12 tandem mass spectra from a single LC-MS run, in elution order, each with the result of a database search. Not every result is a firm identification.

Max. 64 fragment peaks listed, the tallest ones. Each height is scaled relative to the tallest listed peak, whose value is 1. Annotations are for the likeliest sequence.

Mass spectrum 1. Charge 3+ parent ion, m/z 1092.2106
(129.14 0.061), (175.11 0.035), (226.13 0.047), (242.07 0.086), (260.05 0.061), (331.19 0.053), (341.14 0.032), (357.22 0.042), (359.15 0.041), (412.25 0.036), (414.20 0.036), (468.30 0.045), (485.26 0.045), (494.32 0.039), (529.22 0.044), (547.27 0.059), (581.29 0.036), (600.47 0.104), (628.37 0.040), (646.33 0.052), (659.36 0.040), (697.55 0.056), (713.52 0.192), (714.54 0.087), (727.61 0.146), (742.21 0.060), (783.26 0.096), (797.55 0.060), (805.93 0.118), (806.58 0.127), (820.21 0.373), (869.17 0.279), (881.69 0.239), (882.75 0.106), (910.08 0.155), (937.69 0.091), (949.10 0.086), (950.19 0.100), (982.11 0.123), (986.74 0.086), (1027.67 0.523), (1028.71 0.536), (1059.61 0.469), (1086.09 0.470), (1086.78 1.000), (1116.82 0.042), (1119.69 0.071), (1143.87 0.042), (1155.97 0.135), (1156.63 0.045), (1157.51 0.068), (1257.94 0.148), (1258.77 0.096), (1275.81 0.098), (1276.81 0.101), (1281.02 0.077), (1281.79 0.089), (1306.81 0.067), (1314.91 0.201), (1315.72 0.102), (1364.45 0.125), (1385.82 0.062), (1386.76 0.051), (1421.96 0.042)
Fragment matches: 600.47 y5, 713.52 y6, 357.22 y6++, 986.74 y9, 1157.51 y11, 1385.82 y13, 805.93 y15++, 1155.97 y22++, 820.21 y23+++, 1257.94 y24++, 1314.91 y25++, 1364.45 y26++, 910.08 y26+++, 1421.96 y27++, 982.11 y28+++, 260.05 b3, 331.19 b4, 547.27 b6, 646.33 b7, 1276.81 b13, 1281.02 b26++, 129.14 y1-H2O, 242.07 b3-H2O, 414.20 b5-H2O, 529.22 b6-H2O, 628.37 b7-H2O, 1086.09 precursor-H2O+++, 714.54 y6 M+1, 1386.76 y13 M+1
Plausible peptides: {"STAATDVNGFKPSGSENPKNNGNSADLPLSRK with an M+1 precursor": "65%", "STAATDVNGFKPSGSENPKNN(+0.98)GNSADLPLSRK": "25%", "other": "10%"}
The extra dalton could be deamidation or an isotope peak.
Measured neutral mass: 3273.610 Da (M+1 peak)

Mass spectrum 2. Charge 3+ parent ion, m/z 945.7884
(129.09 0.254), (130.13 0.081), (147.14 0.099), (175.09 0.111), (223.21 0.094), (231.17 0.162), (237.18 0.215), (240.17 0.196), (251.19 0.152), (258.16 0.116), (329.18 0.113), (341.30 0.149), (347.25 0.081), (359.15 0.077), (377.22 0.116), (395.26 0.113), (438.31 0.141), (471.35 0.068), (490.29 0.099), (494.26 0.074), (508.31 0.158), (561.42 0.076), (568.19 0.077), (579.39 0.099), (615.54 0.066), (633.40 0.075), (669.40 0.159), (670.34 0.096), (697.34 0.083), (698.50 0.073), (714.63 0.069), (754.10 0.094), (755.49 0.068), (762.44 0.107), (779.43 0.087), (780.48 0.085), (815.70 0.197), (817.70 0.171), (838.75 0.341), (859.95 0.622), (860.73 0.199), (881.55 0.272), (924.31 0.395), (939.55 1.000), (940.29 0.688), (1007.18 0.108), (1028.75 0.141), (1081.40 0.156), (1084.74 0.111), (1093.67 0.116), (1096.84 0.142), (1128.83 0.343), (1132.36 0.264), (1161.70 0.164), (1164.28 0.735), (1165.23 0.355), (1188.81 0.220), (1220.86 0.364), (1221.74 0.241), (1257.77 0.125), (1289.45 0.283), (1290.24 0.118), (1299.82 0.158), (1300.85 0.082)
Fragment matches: 147.14 y1, 347.25 y3, 494.26 y4, 1081.40 y9, 1028.75 y17++, 1128.83 y19++, 1164.28 y20++, 1220.86 y21++, 1289.45 y22++, 859.95 y22+++, 258.16 b2, 395.26 b3, 508.31 b4, 579.39 b5, 779.43 b7, 697.34 b12++, 1007.18 b17++, 129.09 y1-H2O, 329.18 y3-H2O, 240.17 b2-H2O, 377.22 b3-H2O, 490.29 b4-H2O, 561.42 b5-H2O, 633.40 b6-NH3, 762.44 b13++ or b7-NH3, 939.55 precursor-H2O+++
Plausible peptides: {"EKHLAAENRLTEMETMQSQLM(+15.99)AEK with an M+1 precursor": "85%", "EKHLAAENRLTEMETM(+15.99)QSQLMAEK with an M+1 precursor": "5%"}
The peaks do not settle the modification site.
Modified residues: oxidation on M21 | Molecular formula: C116H196N34O42S3 | Monoisotopic mass: 2833.3408 Da | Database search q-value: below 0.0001 | Measured neutral mass: 2834.343 Da (M+1 peak) | Residues the ladder does not order: E1-K2, A6-E7, N8-E12, M13-T15, M16-Q17, S18-L20, A22-E23

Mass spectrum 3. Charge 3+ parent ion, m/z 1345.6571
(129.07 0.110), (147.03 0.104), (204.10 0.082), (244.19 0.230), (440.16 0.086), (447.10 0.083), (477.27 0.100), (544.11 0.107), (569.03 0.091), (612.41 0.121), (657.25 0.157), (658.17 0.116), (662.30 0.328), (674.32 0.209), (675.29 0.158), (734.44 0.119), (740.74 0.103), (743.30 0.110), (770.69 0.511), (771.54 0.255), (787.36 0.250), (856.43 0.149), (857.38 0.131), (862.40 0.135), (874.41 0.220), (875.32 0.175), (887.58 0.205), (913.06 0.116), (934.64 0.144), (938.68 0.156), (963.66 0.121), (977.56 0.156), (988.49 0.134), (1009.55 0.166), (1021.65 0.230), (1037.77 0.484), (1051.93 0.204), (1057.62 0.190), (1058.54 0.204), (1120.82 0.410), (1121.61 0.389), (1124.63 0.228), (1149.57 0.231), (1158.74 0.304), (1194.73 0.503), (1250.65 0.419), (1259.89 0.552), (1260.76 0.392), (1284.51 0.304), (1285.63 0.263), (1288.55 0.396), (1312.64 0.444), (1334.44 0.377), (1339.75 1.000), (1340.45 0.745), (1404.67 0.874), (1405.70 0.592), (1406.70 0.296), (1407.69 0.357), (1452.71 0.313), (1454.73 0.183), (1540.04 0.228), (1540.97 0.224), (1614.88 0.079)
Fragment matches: 147.03 y1, 477.27 y5, 662.30 y7, 874.41 y9, 1334.44 y13, 938.68 y18++, 1037.77 y20++, 1194.73 y23++, 977.56 y28+++, 1288.55 b12, 129.07 y1-H2O, 856.43 y9-H2O, 544.11 b5-H2O, 1149.57 b21-NH3++ or b21-H2O++
Plausible peptides: {"TALFENDKNAAIENDSVKPTRPSSNAIEFPDANCAGVK with an M+1 precursor": "75%", "TALFENDKNAAIEN(+0.98)DSVKPTRPSSNAIEFPDANCAGVK": "10%", "other": "15%"}
The extra dalton could be deamidation or an isotope peak.
Measured neutral mass: 4033.949 Da (M+1 peak)

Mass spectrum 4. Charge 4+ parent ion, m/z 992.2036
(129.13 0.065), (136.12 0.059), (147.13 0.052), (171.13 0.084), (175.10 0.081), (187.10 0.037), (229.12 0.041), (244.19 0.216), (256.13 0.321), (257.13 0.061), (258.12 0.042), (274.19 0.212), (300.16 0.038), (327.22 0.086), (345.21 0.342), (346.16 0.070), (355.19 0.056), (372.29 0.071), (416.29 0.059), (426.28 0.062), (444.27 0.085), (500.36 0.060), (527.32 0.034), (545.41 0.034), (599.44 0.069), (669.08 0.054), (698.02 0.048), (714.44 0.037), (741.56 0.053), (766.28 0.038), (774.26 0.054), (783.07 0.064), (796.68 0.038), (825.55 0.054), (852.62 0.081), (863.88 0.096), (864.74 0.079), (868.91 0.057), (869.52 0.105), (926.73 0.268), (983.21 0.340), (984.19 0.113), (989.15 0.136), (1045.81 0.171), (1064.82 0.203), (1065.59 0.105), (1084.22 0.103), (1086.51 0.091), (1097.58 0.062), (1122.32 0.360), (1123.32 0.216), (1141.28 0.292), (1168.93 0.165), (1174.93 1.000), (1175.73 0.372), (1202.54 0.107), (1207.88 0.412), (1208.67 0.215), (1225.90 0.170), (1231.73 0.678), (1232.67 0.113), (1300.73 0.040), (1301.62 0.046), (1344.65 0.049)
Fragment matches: 244.19 y2, 372.29 y3, 500.36 y4, 599.44 y5, 300.16 y5++, 714.44 y6, 1086.51 y9, 1344.65 y11, 825.55 y14++, 868.91 y15++, 926.73 y16++, 983.21 y17++, 1122.32 y19++, 989.15 y25+++, 1084.22 y28+++, 1141.28 y30+++, 1174.93 y31+++, 1207.88 y32+++, 175.10 b2, 274.19 b3, 345.21 b4, 444.27 b5, 545.41 b6, 741.56 b15++, 129.13 y1-H2O, 355.19 y3-NH3, 256.13 b3-H2O, 327.22 b4-H2O, 426.28 b5-H2O, 527.32 b6-H2O, 416.29 a5, 1064.82 y18++ or y27+++, 136.12 Imm-Y
Plausible peptides: {"SSVAVTNGGVEHDLDQIDYIDSCTTEEEENDVKQPK with an M+1 precursor": "85%", "other": "15%"}
Modified residues: none | Molecular formula: C164H258N44O68S | Monoisotopic mass: 3963.7804 Da | Measured neutral mass: 3964.785 Da (M+1 peak) | Residues the ladder does not order: N7-G8, G9-E11, H12-D15, Q16-I17, D18-Y19, C23-T25, E28-N30, P35-K36

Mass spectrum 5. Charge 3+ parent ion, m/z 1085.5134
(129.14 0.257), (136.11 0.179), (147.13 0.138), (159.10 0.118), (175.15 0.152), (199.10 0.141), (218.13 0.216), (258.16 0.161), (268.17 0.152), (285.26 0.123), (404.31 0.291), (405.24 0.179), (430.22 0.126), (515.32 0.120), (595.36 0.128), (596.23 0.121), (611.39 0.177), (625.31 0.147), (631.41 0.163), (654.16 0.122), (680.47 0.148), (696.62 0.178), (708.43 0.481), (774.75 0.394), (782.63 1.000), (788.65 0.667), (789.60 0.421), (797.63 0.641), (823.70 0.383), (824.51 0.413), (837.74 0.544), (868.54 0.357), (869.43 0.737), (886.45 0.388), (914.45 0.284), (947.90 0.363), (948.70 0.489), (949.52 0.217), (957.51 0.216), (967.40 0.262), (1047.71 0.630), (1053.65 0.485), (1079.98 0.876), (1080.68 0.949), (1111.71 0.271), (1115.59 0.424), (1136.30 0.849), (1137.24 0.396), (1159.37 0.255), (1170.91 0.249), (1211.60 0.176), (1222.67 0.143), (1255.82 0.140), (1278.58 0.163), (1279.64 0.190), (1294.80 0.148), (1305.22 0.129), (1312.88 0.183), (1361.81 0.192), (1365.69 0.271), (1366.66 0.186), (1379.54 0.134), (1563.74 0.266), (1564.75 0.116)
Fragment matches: 147.13 y1, 218.13 y2, 159.10 y3++, 404.31 y4, 631.41 y6, 957.51 y8, 1115.59 y10, 1278.58 y11, 1365.69 y12, 782.63 y14++, 1136.30 y22++, 1361.81 y25++, 258.16 b2, 129.14 y1-H2O, 1170.91 y23-H3PO4++, 886.45 b7-H3PO4, 797.63 b15-H3PO4++, 788.65 b22-H3PO4+++, 967.40 b7-NH3 or y27-H3PO4+++, 1312.88 b23++ or y25-H3PO4++, 1563.74 y14 or y28++, 136.11 Imm-Y, 1366.66 y12 M+1
Plausible peptides: {"QEFQHFS(+79.97)PPKGASGIPTSYSAYYNISVAK": "70%", "other": "30%"}
Measured neutral mass: 3253.518 Da

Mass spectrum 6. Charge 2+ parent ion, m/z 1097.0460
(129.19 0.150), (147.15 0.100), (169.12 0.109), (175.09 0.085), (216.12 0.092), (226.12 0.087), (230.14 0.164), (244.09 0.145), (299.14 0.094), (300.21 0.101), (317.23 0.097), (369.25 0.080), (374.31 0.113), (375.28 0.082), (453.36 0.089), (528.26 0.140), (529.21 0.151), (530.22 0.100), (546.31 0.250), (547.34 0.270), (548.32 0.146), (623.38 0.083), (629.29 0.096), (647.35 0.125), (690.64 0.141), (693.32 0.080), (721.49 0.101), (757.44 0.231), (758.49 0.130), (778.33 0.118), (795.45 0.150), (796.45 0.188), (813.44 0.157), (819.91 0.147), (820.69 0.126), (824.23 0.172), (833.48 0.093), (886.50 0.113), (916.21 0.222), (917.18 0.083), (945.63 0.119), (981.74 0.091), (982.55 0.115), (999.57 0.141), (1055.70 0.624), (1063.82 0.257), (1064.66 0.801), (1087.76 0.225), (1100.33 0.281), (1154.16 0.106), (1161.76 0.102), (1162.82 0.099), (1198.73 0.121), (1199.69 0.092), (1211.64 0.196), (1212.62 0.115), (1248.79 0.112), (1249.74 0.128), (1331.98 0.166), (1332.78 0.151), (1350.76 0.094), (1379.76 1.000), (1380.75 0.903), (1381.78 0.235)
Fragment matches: 175.09 y1, 547.34 y5, 757.44 y7, 886.50 y8, 999.57 y9, 1211.64 y11, 1379.76 y13, 690.64 y13++, 824.23 y16++, 230.14 b2, 317.23 b3, 546.31 b5, 813.44 b8, 299.14 b3-H2O, 300.21 b3-NH3, 528.26 b5-H2O, 529.21 b5-NH3, 795.45 b8-H2O, 796.45 b8-NH3, 1087.76 precursor-H2O++, 758.49 y7 M+1, 1212.62 y11 M+1, 1380.75 y13 M+1
Plausible peptides: {"DNSQTPAVPAPDLEPIPSTSR with an M+1 precursor": "99%"}
Modified residues: none | Molecular formula: C93H150N26O35 | Monoisotopic mass: 2191.0757 Da | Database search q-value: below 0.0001 | Measured neutral mass: 2192.077 Da (M+1 peak) | Residues the ladder does not order: D1-N2, Q4-T5, P6-V8, P9-A10, P11-D12, P15-I16, P17-S20

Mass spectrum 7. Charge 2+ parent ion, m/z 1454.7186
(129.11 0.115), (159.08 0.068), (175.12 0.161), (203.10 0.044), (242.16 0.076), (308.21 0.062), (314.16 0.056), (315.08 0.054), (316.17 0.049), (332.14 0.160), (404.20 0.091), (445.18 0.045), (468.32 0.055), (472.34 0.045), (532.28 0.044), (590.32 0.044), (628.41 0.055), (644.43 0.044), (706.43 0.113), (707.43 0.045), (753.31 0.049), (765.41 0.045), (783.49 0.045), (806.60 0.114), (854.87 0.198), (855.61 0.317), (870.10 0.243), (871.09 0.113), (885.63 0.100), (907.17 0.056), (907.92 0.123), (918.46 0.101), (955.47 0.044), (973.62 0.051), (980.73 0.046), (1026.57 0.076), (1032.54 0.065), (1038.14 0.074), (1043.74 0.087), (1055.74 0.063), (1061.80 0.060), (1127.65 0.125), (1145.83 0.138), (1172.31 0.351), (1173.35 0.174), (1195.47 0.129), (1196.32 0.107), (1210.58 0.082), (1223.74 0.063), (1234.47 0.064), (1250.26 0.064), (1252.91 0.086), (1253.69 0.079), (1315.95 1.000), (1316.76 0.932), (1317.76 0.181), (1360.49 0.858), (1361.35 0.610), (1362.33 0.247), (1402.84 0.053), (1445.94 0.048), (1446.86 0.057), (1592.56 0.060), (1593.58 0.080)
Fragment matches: 404.20 y4, 590.32 y6, 753.31 y7, 955.47 y9, 1026.57 y10, 1127.65 y11, 855.61 y16++, 203.10 b2, 332.14 b3, 445.18 b4, 783.49 b7, 1195.47 b22++, 1252.91 b23++, 129.11 y1-H2O, 314.16 b3-H2O, 765.41 b7-H2O, 175.12 a2, 1055.74 a10, 159.08 Imm-W
Plausible peptides: {"AMELKPLNVSNNALVWTASDYADGEAK with an M+1 precursor": "80%", "other": "20%"}
Measured neutral mass: 2907.423 Da (M+1 peak)

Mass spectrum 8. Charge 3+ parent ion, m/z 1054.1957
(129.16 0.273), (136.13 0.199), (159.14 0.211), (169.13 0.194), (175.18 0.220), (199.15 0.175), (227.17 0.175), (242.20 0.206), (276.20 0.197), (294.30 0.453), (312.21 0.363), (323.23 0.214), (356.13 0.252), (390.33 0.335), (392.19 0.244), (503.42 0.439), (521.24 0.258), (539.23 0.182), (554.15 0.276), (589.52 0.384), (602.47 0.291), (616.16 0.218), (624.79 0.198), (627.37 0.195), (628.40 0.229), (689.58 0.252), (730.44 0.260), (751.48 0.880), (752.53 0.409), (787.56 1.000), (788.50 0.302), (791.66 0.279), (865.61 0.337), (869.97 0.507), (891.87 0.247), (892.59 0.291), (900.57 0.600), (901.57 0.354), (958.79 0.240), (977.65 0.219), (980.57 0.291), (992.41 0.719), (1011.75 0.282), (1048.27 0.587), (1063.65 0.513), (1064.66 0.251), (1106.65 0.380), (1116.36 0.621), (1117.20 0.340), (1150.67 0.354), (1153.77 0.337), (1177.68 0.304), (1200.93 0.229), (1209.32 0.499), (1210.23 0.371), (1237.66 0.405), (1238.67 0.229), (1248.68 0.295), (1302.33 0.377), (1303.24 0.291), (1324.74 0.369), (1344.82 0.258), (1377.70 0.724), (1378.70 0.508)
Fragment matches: 175.18 y1, 276.20 y2, 390.33 y3, 503.42 y4, 602.47 y5, 730.44 y6, 900.57 y8, 1063.65 y9, 1150.67 y10, 1237.66 y11, 1324.74 y12, 891.87 y16++, 992.41 y18++, 312.21 b6++, 751.48 b7, 977.65 b9, 1106.65 b10, 554.15 b10++, 1177.68 b11, 589.52 b11++, 1248.68 b12, 624.79 b12++, 1377.70 b13, 689.58 b13++, 129.16 a1, 242.20 a2, 787.56 y7 or b15++, 1048.27 precursor-H2O+++, 136.13 Imm-Y, 752.53 b7 M+1, 901.57 y8 M+1, 1064.66 y9 M+1, 1238.67 y11 M+1, 1378.70 b13 M+1
Plausible peptides: {"RIQAGPQPEEAAEPVDFSSSYLGQVLNTR with an M+1 precursor": "99%"}
Modified residues: none | Molecular formula: C137H215N39O47 | Monoisotopic mass: 3158.5633 Da | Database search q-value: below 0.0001 | Measured neutral mass: 3159.565 Da (M+1 peak) | Residues the ladder does not order: R1-P6, P8-E9, P14-F17, L22-G23

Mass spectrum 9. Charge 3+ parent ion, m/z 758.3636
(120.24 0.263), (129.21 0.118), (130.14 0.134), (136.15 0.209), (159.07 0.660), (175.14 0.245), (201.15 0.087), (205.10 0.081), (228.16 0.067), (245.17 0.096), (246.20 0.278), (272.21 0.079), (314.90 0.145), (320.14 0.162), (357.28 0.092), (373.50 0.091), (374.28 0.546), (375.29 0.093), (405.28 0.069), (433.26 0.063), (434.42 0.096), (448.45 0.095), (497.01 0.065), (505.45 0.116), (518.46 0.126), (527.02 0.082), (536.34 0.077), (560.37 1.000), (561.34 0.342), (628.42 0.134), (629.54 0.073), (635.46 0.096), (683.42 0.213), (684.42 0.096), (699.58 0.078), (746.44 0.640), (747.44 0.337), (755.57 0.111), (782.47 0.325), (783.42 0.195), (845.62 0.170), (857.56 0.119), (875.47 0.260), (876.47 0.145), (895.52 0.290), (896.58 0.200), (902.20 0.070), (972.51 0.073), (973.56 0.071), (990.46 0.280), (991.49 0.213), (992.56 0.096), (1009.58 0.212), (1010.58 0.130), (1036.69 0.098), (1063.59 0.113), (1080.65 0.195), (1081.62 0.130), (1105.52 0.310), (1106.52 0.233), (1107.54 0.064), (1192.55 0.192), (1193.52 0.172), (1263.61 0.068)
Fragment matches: 175.14 y1, 246.20 y2, 374.28 y3, 560.37 y4, 746.44 y5, 875.47 y6, 990.46 y7, 1105.52 y8, 1192.55 y9, 1263.61 y10, 205.10 b2, 320.14 b3, 433.26 b4, 683.42 b6, 782.47 b7, 895.52 b8, 448.45 b8++, 1009.58 b9, 505.45 b9++, 1080.65 b10, 699.58 b13++, 228.16 y2-H2O, 357.28 y3-NH3, 972.51 y7-H2O, 405.28 a4, 159.07 Imm-W, 375.29 y3 M+1, 561.34 y4 M+1, 684.42 b6 M+1, 747.44 y5 M+1, 783.42 b7 M+1, 876.47 y6 M+1, 896.58 b8 M+1, 991.49 y7 M+1, 1010.58 b9 M+1, 1081.62 b10 M+1, 1106.52 y8 M+1, 1193.52 y9 M+1
Plausible peptides: {"FGDILHVINASDDEWWQAR with an M+1 precursor": "90%"}
Modified residues: none | Molecular formula: C103H146N28O31 | Monoisotopic mass: 2271.0709 Da | Measured neutral mass: 2272.069 Da (M+1 peak) | Residues the ladder does not order: F1-G2, L5-H6

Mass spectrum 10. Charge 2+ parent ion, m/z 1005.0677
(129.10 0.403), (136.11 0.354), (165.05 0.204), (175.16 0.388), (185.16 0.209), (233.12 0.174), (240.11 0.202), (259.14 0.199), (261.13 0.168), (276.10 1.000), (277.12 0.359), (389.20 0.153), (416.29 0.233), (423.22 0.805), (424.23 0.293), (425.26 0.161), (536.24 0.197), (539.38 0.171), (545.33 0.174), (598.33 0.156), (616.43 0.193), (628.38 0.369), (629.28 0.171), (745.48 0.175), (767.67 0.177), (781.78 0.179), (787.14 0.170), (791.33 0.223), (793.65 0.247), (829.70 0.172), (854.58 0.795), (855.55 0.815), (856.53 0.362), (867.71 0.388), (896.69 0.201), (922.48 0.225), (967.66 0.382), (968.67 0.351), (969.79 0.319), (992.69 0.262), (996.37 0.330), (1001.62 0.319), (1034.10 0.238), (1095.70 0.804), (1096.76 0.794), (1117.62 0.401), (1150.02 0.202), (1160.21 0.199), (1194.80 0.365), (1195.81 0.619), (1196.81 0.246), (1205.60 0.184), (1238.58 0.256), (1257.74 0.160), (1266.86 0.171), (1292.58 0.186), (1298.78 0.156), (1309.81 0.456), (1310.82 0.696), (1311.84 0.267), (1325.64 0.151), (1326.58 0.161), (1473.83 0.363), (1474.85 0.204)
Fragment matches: 175.16 y1, 416.29 y3, 545.33 y4, 854.58 y7, 967.66 y8, 1095.70 y9, 1194.80 y10, 1309.81 y11, 793.65 y13++, 276.10 b2, 423.22 b3, 536.24 b4, 539.38 y9-H2O++, 259.14 b2-NH3, 136.11 Imm-Y, 424.23 b3 M+1
Plausible peptides: {"FQFLYDVQLPIVEKIR with an M+1 precursor": "80%", "FQFLYDVQ(+0.98)LPIVEKIR": "15%"}
The extra dalton could be deamidation or an isotope peak.
Measured neutral mass: 2008.121 Da (M+1 peak)

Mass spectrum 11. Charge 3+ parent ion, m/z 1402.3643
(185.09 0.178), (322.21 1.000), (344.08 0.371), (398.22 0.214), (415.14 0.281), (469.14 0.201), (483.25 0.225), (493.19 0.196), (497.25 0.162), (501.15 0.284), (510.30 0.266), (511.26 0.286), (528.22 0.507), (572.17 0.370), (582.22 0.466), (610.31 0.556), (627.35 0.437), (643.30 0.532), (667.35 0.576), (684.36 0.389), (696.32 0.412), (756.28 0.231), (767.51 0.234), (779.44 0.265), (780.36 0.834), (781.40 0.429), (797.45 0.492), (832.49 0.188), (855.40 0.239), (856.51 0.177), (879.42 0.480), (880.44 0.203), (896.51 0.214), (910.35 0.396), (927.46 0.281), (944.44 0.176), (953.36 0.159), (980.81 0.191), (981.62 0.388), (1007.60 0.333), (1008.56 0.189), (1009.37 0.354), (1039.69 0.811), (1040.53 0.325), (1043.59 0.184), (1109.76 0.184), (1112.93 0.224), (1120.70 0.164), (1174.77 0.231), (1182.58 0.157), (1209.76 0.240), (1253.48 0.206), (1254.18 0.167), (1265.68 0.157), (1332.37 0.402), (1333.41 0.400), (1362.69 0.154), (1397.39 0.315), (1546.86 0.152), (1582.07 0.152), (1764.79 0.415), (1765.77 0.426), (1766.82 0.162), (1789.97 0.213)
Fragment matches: 322.21 y2, 667.35 y5, 781.40 y6, 880.44 y7, 1008.56 y8, 1362.69 y11, 832.49 y14++, 896.51 y15++, 953.36 y16++, 981.62 y17++, 1174.77 y20++, 1253.48 y22++, 1397.39 y25++, 1582.07 y29++, 1789.97 y33++, 185.09 b2, 528.22 b6, 627.35 b7, 684.36 b8, 797.45 b9, 944.44 b10, 1043.59 b11, 510.30 b6-H2O, 511.26 b6-NH3, 610.31 b7-NH3, 779.44 b9-H2O, 927.46 b10-NH3
Plausible peptides: {"LAGGNDVGIFVAGIQEGTSAEQEGLQEGDQILKVNTQ(+0.98)DFR": "50%", "LAGGNDVGIFVAGIQEGTSAEQEGLQEGDQ(+0.98)ILKVNTQDFR": "30%", "LAGGNDVGIFVAGIQEGTSAEQEGLQEGDQILKVN(+0.98)TQDFR": "10%"}
The peaks do not settle the modification site.
Measured neutral mass: 4204.071 Da

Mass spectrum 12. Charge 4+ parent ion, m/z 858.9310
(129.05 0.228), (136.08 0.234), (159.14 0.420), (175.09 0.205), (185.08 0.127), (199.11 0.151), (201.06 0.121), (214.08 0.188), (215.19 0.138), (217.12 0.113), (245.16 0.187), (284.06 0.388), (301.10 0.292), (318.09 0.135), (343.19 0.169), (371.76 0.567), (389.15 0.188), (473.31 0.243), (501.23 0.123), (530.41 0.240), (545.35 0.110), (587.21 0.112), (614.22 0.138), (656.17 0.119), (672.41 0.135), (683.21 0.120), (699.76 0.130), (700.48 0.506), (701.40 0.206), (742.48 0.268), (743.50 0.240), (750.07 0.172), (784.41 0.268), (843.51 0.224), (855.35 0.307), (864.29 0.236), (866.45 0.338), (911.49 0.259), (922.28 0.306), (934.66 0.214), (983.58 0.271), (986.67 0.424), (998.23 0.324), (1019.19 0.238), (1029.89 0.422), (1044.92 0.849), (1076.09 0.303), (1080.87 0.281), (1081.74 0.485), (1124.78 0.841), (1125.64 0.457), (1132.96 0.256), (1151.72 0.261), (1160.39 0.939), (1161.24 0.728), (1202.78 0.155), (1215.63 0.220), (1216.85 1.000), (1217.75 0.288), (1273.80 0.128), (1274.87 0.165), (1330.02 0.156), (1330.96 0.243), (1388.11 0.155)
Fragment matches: 175.09 y1, 473.31 y4, 530.41 y5, 742.48 y7, 371.76 y7++, 855.35 y8, 864.29 y15++, 1029.89 y18++, 1124.78 y20++, 750.07 y20+++, 1160.39 y21++, 1216.85 y22++, 1330.02 y24++, 1388.11 y25++, 1044.92 y28+++, 301.10 b2, 545.35 b4, 284.06 b2-NH3, 1215.63 b21-H2O++, 159.14 Imm-W
Plausible peptides: {"WNPFIDNIIASCSEDTSVRIWEIPDGGLKR with an M+1 precursor": "40%", "other": "60%"}
Measured neutral mass: 3431.695 Da (M+1 peak)

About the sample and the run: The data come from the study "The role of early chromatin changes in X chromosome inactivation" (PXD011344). Taxon: Mus musculus. Experimental condition: strain: TX1072 female embryonic stem cell line or derived clone; material: embryonic stem cell nuclear extract; extract: anti-FLAG immunoprecipitation, on-bead digest. Enzyme: trypsin. The instrument was Orbitrap Fusion, and the fragmentation method was HCD. Fragments were measured at unit resolution, so match them within 0.5 m/z.